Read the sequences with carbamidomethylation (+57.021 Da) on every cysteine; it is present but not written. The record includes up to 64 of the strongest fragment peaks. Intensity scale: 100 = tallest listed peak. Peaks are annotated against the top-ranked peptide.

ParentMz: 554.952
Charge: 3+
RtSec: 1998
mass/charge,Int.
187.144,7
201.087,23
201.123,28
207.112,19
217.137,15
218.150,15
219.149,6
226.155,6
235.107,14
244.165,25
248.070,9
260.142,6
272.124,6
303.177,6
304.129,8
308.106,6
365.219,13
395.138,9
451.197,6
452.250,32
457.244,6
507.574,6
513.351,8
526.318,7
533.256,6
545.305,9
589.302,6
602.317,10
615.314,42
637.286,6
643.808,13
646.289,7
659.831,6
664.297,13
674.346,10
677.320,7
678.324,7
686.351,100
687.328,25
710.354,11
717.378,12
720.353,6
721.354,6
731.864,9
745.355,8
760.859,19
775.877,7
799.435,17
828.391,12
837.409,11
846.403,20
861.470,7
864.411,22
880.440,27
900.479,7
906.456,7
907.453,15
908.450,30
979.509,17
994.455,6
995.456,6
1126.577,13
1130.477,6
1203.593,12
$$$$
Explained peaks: 218.15 y(2), 365.22 y(3), 452.25 y(4), 615.31 y(5), 686.35 y(6), 799.44 y(7), 900.48 y(8), 1203.59 y(11), 731.86 y(13)++, 201.12 b(2), 589.30 b(5), 864.41 b(8), 745.36 b(7)-H2O, 846.40 b(8)-H2O
What it could be:
1) TVMKESSTIAYSFAK | firm
Modifications: none
Formula: C74H119N17O24S
Theoretical neutral mass: 1661.8335 Da
Backbone bonds with an ion: 10 of 14
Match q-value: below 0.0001
Protein match: Lon protease homolog, mitochondrial (PIM1, G0S8D7)
Residues: 960-974
Organism: Chaetomium thermophilum
Residues the ladder does not order: T1-V2, M3-K4, A14-K15

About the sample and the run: Organism of origin: Thermochaetoides thermophila. Protease used: trypsin. Measured on Orbitrap Fusion Lumos (HCD).